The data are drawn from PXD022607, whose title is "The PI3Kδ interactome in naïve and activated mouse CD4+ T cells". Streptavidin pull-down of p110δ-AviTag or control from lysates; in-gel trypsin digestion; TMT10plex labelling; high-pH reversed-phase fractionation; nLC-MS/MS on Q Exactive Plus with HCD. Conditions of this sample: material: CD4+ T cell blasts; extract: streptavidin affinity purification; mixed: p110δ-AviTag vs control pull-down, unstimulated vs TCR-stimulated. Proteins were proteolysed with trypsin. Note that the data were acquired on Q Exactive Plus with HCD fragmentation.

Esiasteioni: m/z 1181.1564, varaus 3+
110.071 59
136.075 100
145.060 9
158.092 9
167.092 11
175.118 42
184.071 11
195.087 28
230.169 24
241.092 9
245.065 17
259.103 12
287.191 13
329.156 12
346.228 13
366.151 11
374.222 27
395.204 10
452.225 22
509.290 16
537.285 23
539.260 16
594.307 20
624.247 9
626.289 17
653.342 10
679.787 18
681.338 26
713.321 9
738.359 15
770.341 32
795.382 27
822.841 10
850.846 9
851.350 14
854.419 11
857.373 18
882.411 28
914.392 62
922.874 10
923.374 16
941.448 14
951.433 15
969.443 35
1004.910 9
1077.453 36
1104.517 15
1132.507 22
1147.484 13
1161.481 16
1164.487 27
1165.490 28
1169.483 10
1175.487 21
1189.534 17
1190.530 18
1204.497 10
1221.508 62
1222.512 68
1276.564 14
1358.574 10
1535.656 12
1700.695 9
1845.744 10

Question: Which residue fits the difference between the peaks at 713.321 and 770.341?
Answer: The step is 57.020; glycine (G) has residue mass 57.021 and matches it.

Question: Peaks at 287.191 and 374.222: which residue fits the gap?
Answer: They sit 87.031 apart, and that matches serine (S) (residue mass 87.032).

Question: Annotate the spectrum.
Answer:
175.118	y(1)+ +R
395.204	y(3)+ +GY
452.225	y(4)+ +G
539.260	y(5)+ +S
626.289	y(6)+ +S
713.321	y(7)+ +S
770.341	y(8)+ +G
857.373	y(9)+ +S
914.392	y(10)+ +G
1077.453	y(11)+ +Y
1164.487	y(12)+ +S
1221.508	y(13)+ +G
1358.574	y(14)+ +H
679.787	y(14)++
1700.695	y(20)+
850.846	y(20)++
922.874	y(22)++ +GS
287.191	b(1)+ +[TMT6plex]-G
374.222	b(2)+ +S
537.285	b(3)+ +Y
594.307	b(4)+ +G
681.338	b(5)+ +S
738.359	b(6)+ +G
795.382	b(7)+ +G
882.411	b(8)+ +S
969.443	b(9)+ +S
1132.507	b(10)+ +Y
1189.534	b(11)+ +G
1276.564	b(12)+ +S
158.092	y(1)-NH3+
951.433	b(9)-H2O+
346.228	a(2)+
509.290	a(3)+
653.342	a(5)+
854.419	a(8)+
941.448	a(9)+
1104.517	a(10)+
1175.487	precursor-NH3+++
145.060	int. GS
167.092	int. GH-CO
195.087	int. GH
259.103	int. GSGG
110.071	imm(H)
136.075	imm(Y)
230.169	tag ion
851.350	y(20)++ isotope
923.374	y(22)++ isotope
1165.490	y(12)+ isotope
1190.530	b(11)+ isotope
1222.512	y(13)+ isotope

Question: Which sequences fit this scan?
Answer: {"[TMT6plex]-GSYGSGGSSYGSGGGSYGSGGGGGGHGSYGSGSSSGGYR": "firm"}